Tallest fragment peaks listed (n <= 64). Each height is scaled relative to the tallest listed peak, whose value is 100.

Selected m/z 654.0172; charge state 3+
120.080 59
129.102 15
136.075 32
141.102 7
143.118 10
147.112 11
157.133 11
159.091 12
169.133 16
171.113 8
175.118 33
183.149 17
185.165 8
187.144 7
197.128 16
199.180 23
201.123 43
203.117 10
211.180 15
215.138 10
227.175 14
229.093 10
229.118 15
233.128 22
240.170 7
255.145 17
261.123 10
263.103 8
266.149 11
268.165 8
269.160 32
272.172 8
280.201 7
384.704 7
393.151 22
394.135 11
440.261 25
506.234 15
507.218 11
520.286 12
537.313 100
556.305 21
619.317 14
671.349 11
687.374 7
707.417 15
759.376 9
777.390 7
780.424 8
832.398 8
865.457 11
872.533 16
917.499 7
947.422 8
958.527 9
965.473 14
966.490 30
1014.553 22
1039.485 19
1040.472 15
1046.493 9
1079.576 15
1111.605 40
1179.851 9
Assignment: [Delta:H(2)C(2)]-DNHLLGTFDLTGIPPAPR [moderate]
Observed mass: 1959.030 Da
Interpreted peaks: 175.12 is y1; 272.17 is y2; 440.26 is y4; 537.31 is y5; 269.16 is y5(2+); 707.42 is y7; 393.15 is b3; 506.23 is b4; 619.32 is b5; 777.39 is b7; 1039.49 is b9; 255.15 is y2-17; 520.29 is y5-17; 759.38 is b7-18; 266.15 is internal PPA; 268.17 is internal GIP; 120.08 is imm(F)

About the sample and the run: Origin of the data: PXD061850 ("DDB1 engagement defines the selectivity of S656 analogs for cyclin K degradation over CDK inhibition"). Material from Homo sapiens was analysed. Sample conditions: strain: OCI-AML5; material: cells. Protein digestion was performed with trypsin. The measurements used Q Exactive HF as the mass spectrometer and HCD for fragmentation.